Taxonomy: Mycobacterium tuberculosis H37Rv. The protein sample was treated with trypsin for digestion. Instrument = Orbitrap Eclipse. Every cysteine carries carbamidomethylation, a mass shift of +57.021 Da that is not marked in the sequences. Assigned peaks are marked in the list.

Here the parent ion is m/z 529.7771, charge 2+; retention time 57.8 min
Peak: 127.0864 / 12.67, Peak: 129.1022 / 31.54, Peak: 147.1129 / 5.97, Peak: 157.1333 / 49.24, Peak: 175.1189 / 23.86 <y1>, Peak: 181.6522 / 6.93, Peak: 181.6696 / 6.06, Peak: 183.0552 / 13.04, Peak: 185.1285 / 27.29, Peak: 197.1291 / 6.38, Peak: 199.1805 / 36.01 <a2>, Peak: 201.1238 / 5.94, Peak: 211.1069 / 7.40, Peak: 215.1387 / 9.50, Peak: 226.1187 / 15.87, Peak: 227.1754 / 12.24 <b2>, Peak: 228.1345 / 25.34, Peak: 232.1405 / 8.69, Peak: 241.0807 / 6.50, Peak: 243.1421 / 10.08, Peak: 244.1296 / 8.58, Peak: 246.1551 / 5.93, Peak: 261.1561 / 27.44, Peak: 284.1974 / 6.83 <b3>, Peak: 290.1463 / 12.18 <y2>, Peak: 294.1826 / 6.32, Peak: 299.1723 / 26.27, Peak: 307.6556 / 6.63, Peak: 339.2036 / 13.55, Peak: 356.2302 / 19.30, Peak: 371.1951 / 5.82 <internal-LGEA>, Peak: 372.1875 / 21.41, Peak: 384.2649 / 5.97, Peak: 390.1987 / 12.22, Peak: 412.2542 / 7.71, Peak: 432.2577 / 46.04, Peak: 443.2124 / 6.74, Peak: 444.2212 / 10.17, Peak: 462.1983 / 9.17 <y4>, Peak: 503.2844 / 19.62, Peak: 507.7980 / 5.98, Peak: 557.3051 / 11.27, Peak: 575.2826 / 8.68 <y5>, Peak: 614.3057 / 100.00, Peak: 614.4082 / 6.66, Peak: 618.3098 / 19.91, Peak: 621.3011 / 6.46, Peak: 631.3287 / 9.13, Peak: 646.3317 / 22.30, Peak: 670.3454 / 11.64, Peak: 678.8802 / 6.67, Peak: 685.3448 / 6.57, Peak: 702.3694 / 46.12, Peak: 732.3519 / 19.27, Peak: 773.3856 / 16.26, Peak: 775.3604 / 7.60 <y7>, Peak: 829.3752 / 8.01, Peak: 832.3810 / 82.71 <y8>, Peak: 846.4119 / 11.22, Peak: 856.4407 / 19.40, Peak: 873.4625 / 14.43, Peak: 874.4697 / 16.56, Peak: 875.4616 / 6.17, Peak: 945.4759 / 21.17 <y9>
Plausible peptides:
1. ILGEALGDDR	99%
Elemental formula: C44H75N13O17; Cleavages seen: 7 of 9; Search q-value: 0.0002; Precursor neutral mass: 1057.540 Da
Probable co-eluting peptide: VQALEEANNDLENK, 3+, precursor 529.59. Ions: 147.11: y1 | 228.13: b2 | 261.16: y2 | 299.17: b3 | 390.20: y3 | 412.25: b4 | 503.28: y4 | 618.31: y5 | 670.35: b6 | 732.35: y6